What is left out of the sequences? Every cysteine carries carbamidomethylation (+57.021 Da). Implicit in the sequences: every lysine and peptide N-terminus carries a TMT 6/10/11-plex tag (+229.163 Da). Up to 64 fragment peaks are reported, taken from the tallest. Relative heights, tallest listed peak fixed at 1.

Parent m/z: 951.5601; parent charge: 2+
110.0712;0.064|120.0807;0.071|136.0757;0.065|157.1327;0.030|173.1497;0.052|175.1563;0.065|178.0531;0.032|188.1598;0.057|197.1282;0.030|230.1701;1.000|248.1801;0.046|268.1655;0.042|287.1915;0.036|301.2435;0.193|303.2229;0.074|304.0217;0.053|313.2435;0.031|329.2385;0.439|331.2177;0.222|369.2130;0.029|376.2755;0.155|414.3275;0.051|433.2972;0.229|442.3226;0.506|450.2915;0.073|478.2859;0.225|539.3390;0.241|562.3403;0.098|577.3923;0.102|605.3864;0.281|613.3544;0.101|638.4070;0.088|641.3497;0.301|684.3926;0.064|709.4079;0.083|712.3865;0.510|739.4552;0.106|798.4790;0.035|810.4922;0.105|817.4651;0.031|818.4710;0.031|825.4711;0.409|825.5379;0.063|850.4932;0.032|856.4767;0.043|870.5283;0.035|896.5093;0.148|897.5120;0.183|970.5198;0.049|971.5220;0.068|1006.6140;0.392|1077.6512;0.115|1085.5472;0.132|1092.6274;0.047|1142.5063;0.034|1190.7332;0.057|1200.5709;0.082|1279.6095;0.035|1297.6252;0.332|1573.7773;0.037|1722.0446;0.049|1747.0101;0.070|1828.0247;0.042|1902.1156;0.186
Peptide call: TFYALAPVATVKY (99%)
Mods: only the fixed ones
Molecular formula: C87[13C]8H146N16[15N]2O22
Monoisotopic mass: 1901.1068 Da
Matched intensity: 54%
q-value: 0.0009
Taxon: Homo sapiens
Neutral mass: 1901.106 Da
Cleavage: one end was not made by the enzyme
Order not fixed by the main ion series: P7-V8, K12-Y13
Fragment ions:
- 230.1701: whole tag
- 712.3865: b4
- 825.4711: b5
- 1006.6140: y7
- 641.3497: b3
- 539.3390: y2
- 478.2859: b2
- 331.2177: b1
- 1902.1156: parent
- 896.5093: b6
- 1077.6512: y8
- 739.4552: y4
- 810.4922: y5
- 613.3544: a3
- 638.4070: y3
- 303.2229: a1
- 450.2915: a2
- 120.0807: imm. F
- 136.0757: imm. Y
- 684.3926: a4
- 825.5379: internal-PVATVK
- 1190.7332: y9
- 1092.6274: b8
- 268.1655: internal-APV
- 369.2130: internal-PVAT

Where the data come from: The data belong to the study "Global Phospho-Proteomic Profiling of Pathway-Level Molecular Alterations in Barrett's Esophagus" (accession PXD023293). The sample derives from Homo sapiens. Sample conditions: material: esophageal biopsy; multiplexed: Barrett's esophagus, paired adjacent normal and non-Barrett's control biopsies. Protein digestion was performed with trypsin. MS/MS acquired on Q Exactive HF-X. Charge deconvolution was applied to those fragments whose charge was readable.